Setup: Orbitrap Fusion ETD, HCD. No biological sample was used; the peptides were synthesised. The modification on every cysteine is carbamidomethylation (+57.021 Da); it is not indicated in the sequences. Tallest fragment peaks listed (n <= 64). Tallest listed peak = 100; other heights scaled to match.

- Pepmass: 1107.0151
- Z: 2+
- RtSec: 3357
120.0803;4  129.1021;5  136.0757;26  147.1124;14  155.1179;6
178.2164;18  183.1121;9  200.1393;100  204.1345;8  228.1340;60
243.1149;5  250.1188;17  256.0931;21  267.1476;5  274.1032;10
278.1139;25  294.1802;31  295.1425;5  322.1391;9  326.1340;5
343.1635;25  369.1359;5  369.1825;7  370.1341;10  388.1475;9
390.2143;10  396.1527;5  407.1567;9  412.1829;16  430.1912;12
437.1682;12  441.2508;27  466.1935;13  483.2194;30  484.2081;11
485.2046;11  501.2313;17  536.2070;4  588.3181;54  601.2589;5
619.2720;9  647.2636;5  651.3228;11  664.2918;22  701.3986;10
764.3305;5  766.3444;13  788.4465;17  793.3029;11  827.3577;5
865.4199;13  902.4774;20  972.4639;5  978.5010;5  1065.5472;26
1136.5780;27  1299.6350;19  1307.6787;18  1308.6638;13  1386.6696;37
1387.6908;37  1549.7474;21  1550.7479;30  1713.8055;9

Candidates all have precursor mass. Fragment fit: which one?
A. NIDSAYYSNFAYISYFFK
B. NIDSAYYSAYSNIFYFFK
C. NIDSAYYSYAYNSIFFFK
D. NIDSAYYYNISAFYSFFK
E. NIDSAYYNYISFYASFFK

It is C, NIDSAYYSYAYNSIFFFK. For the b and y ions, the match counts are 12 for A, 14 for B, 18 for C, 11 for D and 11 for E.

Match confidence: 0.99
Assignments:
Imm-F: 120.08
y1-H2O: 129.10
Imm-Y: 136.08
y1: 147.11
a2: 200.14
b2: 228.13
int. YN-CO: 250.12
int. DSA-H2O: 256.09
int. FF-CO: 267.15
int. DSA: 274.10
int. YN: 278.11
y2: 294.18
int. FF: 295.14
int. SAY: 322.14
b3-NH3: 326.13
b3: 343.16
b4-H2O: 412.18
b4: 430.19
int. DSAY: 437.17
y3: 441.25
b5-H2O: 483.22
b5-NH3: 484.21
int. SAYY: 485.20
b5: 501.23
y4: 588.32
b6-NH3: 647.26
b6: 664.29
y5: 701.40
y6: 788.45
b7: 827.36
y7: 902.48
y8: 1065.55
y9: 1136.58
y10: 1299.64
y11: 1386.67
y11+i: 1387.69
y12: 1549.75
y12+i: 1550.75